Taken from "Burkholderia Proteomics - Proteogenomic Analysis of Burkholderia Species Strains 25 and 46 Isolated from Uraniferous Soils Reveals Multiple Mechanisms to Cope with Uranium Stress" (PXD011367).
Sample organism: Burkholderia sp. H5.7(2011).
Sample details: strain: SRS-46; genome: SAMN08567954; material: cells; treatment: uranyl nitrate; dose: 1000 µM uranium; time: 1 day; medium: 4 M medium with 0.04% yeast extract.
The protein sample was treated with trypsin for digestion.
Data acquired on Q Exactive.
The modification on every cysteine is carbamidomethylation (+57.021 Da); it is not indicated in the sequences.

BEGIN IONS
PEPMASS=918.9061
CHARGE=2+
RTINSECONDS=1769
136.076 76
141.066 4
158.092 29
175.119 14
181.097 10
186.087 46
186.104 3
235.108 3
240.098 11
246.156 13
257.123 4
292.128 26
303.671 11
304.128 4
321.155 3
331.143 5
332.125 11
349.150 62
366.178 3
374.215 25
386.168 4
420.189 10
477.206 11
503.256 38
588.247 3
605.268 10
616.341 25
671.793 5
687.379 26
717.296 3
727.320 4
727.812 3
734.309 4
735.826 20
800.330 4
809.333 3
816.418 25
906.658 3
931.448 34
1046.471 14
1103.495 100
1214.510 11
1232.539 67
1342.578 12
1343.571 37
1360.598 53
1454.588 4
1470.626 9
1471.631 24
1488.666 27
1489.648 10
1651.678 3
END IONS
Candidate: NAYQQEGDDEALEQAR, 0.99
Molecular formula: C74H113N23O32
Calculated monoisotopic mass: 1835.7922 Da
Mass error: +3.0 ppm
Bonds covered: 14 of 15
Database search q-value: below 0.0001
Order not fixed by the main ion series: N1-A2
Ions assigned: Imm-Y at 136.076, a2 at 158.092, y1 at 175.119, b2 at 186.087, internal-AY at 235.108, y2 at 246.156, internal-QQ at 257.123, internal-YQ at 292.128, a3 at 321.155, b3-H2O at 331.143, b3-NH3 at 332.125, b3 at 349.150, y3 at 374.215, internal-QQE at 386.168, internal-YQQ at 420.189, b4 at 477.206, y4 at 503.256, b5-NH3 at 588.247, b5 at 605.268, y5 at 616.341, y12-H2O(2+) at 671.793, y6 at 687.379, b6 at 734.309, y13-H2O(2+) at 735.826, y7 at 816.418, y8 at 931.448, y9 at 1046.471, y10 at 1103.495, y11 at 1232.539, y12-H2O at 1342.578, y12-NH3 at 1343.571, y12 at 1360.598, y13-NH3 at 1471.631, y13 at 1488.666